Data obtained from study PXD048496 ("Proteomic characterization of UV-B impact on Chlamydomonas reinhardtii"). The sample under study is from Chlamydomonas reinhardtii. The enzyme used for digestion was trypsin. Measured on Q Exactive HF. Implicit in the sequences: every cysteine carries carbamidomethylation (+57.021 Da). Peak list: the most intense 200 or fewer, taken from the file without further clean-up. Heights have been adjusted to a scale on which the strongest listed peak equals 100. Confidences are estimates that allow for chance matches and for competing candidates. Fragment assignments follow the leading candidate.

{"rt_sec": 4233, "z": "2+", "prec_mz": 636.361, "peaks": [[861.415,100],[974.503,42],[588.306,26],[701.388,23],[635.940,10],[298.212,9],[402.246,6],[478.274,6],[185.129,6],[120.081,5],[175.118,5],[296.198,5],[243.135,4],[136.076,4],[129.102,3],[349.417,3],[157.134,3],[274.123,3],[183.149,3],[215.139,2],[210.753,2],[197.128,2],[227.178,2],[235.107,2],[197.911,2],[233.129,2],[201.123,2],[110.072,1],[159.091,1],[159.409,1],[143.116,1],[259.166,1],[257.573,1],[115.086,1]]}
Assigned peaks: a2 at 157.134, y1 at 175.118, b2 at 185.129, int. EI-CO at 215.139, int. EI at 243.135, int. LC at 274.123, b3 at 298.212, y4 at 402.246, y6 at 588.306, y7 at 701.388, y8 at 861.415, y9 at 974.503
Sequence: LALLCLGEIGGR - secure, 99%
Matched intensity: 79%
Cleavages seen: 7 of 11
Protein: TATA-binding protein interacting (TIP20) domain-containing protein (CHLRE_03g177053v5, A0A2K3DXH4)
Position in protein: 934-945
Species: Chlamydomonas reinhardtii
Measured neutral mass: 1270.707 Da